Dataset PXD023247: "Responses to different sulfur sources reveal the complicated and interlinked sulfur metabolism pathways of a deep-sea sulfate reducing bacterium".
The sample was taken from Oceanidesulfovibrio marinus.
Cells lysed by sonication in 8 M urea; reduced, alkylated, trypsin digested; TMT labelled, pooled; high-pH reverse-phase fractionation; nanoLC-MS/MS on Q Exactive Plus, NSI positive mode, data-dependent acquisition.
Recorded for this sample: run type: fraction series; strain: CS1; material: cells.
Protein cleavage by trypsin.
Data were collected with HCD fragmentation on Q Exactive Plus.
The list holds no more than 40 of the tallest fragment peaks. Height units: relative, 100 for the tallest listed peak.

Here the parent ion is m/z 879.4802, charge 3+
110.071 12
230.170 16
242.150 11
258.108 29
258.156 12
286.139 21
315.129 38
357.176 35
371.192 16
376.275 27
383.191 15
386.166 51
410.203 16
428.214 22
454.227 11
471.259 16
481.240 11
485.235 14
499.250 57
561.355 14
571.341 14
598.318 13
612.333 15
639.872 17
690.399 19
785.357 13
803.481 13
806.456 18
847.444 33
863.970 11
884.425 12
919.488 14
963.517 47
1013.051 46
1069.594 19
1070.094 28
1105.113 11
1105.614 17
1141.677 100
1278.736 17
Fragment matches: y1 +K[TMT6plex] (376.275), y3 +NA (561.355), y4 +E (690.399), y5 +I (803.481), y8 +PQL (1141.677), y8++ (571.341), y9 +H (1278.736), y9++ (639.872), y12++ +AVY (806.456), y13++ +D (863.970), y15++ +AQ (963.517), y16++ +V (1013.051), y17++ +I (1069.594), y18++ +A (1105.113), b3 +AGI (242.150), b4 +D (357.176), b5 +A (428.214), b6 +A (499.250), b7 +I (612.333), y14-NH3++ (919.488), b5-H2O (410.203), b6-H2O (481.240), a6 (471.259), internal-DAA (258.108), internal-GID (286.139), internal-AQD (315.129), internal-IDAA (371.192), internal-AQDA (386.166), H immonium (110.071), intact tag (230.170), y17++ isotope (1070.094), y18++ isotope (1105.614)
Putative peptide: AGIDAAIVAQDAVYHPQLIENAK[TMT6plex]
Match confidence: confident, 99%
Molecular formula: C115[13C]4H191N30[15N]O36
Theoretical neutral mass: 2635.4173 Da
Intensity explained: 87%
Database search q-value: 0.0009
Protein match: Branched-chain amino acid ABC transporter substrate-binding protein (DQK91_04950, A0A6P1ZNW6)
Observed mass: 2635.419 Da
Stretches of unproven order: A1-I3, A9-Q10, A12-Y14, P16-L18, N21-A22